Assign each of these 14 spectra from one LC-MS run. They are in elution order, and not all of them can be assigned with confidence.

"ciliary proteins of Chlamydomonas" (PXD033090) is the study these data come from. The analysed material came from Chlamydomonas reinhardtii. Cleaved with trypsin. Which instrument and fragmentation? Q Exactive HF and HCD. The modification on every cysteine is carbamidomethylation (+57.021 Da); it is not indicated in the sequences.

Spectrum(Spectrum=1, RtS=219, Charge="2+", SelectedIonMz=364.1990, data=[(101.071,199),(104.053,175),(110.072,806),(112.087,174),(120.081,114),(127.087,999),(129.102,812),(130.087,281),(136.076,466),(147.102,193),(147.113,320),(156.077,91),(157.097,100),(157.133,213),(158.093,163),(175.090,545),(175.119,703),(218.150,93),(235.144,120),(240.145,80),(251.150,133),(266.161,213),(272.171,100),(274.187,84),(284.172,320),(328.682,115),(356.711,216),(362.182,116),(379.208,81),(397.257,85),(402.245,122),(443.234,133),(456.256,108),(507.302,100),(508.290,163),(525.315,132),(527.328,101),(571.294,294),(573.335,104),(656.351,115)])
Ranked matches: no peptide assigned

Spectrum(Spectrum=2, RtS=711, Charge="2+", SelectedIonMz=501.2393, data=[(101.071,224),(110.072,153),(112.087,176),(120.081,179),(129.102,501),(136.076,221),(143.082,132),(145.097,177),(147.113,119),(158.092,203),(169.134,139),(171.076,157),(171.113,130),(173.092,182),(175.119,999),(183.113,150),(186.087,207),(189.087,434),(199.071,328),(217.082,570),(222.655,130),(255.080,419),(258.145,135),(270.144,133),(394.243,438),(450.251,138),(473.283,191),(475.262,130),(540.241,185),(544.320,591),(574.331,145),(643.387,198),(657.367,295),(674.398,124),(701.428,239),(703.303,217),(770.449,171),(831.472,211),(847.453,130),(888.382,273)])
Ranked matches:
#1 IGQYYSDR, strong, 85%
#2 other, very weak, 15%
Precursor error: +2.6 ppm | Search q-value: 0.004 | Protein: Intraflagellar transport protein 121 (CHLRE_11g475000v5, A8JFR3) | Taxon: Chlamydomonas reinhardtii | Order not shown by the fragments: Y5-D7
Peaks accounted for:
175.119: y1+
540.241: y4+
703.303: y5+
888.382: y7+
171.113: b2+
158.092: y1-NH3+
101.071: Q immonium
112.087: R-NH3 immonium
136.076: Y immonium

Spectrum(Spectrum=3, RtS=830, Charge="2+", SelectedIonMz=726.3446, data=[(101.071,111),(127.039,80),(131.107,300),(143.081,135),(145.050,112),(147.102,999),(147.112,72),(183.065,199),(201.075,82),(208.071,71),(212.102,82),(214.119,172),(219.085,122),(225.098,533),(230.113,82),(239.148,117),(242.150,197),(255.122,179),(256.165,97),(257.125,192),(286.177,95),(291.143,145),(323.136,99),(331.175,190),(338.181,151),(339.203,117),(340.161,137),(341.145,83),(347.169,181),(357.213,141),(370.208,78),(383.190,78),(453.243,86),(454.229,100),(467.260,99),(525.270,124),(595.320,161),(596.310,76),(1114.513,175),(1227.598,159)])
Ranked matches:
#1 SHLGTGSSSFSATGR, weak, 60%
#2 other, weak, 40%
Peaks accounted for:
1114.513: y12+
1227.598: y13+
225.098: b2+
338.181: b3+

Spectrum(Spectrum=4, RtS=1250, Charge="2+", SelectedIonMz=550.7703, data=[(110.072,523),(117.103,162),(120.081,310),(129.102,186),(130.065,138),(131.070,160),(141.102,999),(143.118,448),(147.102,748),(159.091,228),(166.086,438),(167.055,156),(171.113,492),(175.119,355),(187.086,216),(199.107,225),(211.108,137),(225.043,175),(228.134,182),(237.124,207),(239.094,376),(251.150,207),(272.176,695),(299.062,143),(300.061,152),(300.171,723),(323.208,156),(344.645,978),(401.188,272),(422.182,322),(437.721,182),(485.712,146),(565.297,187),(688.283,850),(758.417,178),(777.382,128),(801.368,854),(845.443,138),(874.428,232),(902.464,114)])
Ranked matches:
#1 LWLHESCR, weak, 50%
#2 other, weak, 50%
Peaks accounted for:
175.119: y1+
422.182: y3+
688.283: y5+
344.645: y5++
801.368: y6+
401.188: y6++
300.171: b2+
485.712: y7-NH3++
272.176: a2+
251.150: int. LH
110.072: H immonium
159.091: W immonium

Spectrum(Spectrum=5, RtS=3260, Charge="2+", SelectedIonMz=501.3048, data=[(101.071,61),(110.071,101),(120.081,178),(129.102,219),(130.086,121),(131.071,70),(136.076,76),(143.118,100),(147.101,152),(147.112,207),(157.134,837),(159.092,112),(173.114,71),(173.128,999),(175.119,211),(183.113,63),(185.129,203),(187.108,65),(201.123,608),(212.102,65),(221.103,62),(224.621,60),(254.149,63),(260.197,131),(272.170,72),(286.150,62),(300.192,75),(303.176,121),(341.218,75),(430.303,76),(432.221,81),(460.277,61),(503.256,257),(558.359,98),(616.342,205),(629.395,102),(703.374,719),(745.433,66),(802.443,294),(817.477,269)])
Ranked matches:
#1 AISTAGAGLLK, strong, 95%
Precursor error: +3.3 ppm | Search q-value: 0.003 | Order not shown by the fragments: A1-I2, S3-T4, G6-A7, G8-L9
Peaks accounted for:
147.112: y1+
260.197: y2+
430.303: y4+
558.359: y6+
629.395: y7+
817.477: y9+
185.129: b2+
129.102: y1-H2O+
130.086: y1-NH3+
254.149: b3-H2O+
157.134: a2+
Further peaks fit a co-eluting peptide: SLVSLAEQR [z=2] - y1+ 175.119, b2+ 201.123, b3+ 300.192, y2+ 303.176, y3+ 432.221, y4+ 503.256, y5+ 616.342, y6+ 703.374, y7+ 802.443

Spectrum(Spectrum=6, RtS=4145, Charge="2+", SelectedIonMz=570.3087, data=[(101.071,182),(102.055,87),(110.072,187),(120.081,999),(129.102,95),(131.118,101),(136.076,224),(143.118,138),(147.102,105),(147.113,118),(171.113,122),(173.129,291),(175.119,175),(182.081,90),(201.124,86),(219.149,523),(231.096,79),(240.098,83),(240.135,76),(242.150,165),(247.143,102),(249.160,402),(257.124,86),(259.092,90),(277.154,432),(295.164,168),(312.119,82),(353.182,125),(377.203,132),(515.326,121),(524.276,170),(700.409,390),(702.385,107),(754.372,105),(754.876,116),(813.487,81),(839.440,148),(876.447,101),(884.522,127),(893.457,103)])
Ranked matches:
#1 FVQQIFTEK, moderate, 65%
#2 other, very weak, 35%
Peaks accounted for:
147.113: y1+
377.203: y3+
524.276: y4+
893.457: y7+
247.143: b2+
129.102: y1-H2O+
876.447: y7-NH3+
219.149: a2+
101.071: Q immonium
102.055: E immonium
120.081: F immonium

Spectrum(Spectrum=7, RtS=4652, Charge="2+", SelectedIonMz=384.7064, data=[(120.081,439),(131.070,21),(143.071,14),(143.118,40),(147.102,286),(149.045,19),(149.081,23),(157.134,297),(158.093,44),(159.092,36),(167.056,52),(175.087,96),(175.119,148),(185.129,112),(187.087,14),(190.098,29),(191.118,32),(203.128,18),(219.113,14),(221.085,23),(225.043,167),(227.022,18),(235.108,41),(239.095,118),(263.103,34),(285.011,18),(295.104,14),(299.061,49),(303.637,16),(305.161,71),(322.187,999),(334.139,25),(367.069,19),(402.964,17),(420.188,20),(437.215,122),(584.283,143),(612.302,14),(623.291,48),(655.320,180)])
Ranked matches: not identified

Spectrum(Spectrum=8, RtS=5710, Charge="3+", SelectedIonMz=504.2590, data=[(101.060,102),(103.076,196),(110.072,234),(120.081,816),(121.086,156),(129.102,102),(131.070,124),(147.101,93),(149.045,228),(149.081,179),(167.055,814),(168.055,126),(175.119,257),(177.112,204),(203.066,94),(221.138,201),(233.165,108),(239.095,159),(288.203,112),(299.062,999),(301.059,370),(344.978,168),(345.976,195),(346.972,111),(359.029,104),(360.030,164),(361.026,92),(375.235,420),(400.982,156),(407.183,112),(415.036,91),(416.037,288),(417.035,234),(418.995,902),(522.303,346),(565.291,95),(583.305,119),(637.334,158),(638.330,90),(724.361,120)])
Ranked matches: not identified

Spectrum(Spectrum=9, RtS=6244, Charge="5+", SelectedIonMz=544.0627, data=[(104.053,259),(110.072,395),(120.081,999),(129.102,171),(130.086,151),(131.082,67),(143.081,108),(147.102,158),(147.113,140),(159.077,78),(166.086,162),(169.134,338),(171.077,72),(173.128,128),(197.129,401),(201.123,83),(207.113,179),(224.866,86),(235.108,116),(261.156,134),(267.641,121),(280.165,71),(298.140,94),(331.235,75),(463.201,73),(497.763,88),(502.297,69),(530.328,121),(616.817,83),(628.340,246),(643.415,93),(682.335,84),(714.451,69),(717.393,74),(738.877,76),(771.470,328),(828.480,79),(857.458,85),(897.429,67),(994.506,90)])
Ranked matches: not identified

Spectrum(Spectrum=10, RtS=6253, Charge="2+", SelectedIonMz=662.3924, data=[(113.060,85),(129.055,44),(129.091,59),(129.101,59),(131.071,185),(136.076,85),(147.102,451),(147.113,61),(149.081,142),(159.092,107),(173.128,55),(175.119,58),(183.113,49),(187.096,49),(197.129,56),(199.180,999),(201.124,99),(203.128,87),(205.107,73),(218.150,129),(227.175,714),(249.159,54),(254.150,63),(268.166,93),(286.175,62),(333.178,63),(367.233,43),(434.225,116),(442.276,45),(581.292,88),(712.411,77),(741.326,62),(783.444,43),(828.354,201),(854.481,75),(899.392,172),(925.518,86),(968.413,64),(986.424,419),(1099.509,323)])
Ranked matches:
#1 ITALAAAGNVPGLR, strong, 90%
Precursor error: +2.4 ppm | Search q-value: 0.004 | Protein: Uncharacterized protein (CHLRE_12g483800v5, A0A2K3D1M4) | Taxon: Chlamydomonas reinhardtii | Order not shown by the fragments: I1-A3, G8-N9, P11-L13
Peaks accounted for:
175.119: y1+
442.276: y4+
712.411: y7+
854.481: y9+
925.518: y10+
286.175: b3+
783.444: b9+
197.129: b2-H2O+
268.166: b3-H2O+
Further peaks fit a co-eluting peptide: LLLSASCFTDAK [z=2] - y1+ 147.113, y2+ 218.150, b2+ 227.175, y3+ 333.178, y4+ 434.225, y5+ 581.292, y6+ 741.326, y7+ 828.354, y8+ 899.392, y9+ 986.424, y10+ 1099.509

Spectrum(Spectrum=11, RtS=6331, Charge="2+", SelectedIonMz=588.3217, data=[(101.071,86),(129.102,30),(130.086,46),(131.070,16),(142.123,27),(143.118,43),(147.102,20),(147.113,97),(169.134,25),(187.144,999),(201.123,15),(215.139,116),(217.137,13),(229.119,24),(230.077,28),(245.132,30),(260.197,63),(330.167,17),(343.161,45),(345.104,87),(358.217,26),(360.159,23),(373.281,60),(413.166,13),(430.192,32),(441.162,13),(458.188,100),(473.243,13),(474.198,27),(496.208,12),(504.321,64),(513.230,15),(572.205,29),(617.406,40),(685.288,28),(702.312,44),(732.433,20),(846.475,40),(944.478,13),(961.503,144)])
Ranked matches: no peptide assigned

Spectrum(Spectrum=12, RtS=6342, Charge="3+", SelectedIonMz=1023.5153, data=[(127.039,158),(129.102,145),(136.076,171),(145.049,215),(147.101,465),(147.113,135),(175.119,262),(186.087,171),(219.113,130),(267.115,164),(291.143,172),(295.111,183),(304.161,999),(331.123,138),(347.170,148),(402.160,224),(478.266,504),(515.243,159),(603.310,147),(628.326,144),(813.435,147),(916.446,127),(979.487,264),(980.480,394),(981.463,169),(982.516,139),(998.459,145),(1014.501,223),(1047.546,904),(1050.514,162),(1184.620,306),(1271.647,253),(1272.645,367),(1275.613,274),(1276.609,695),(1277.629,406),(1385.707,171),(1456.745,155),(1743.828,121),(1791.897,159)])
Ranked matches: unidentified

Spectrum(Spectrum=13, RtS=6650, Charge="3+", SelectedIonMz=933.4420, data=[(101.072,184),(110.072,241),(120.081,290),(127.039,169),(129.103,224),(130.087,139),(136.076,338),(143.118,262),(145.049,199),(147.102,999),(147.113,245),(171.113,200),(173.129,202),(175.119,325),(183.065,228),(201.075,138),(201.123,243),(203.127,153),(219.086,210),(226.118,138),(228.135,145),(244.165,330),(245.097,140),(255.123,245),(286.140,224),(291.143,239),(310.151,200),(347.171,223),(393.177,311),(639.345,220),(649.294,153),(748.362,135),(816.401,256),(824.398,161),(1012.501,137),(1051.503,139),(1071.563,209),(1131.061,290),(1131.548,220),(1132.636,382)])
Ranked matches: not identified

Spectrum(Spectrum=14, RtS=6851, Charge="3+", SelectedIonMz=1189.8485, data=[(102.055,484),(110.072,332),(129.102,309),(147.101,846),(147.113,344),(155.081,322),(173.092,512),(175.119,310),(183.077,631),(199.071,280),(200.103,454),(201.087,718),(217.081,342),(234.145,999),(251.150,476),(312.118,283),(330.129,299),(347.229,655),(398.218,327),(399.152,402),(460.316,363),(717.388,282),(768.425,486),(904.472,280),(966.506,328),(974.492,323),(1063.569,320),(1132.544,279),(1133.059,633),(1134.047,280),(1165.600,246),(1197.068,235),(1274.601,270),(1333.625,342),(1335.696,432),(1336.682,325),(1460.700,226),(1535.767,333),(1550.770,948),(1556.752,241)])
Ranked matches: none found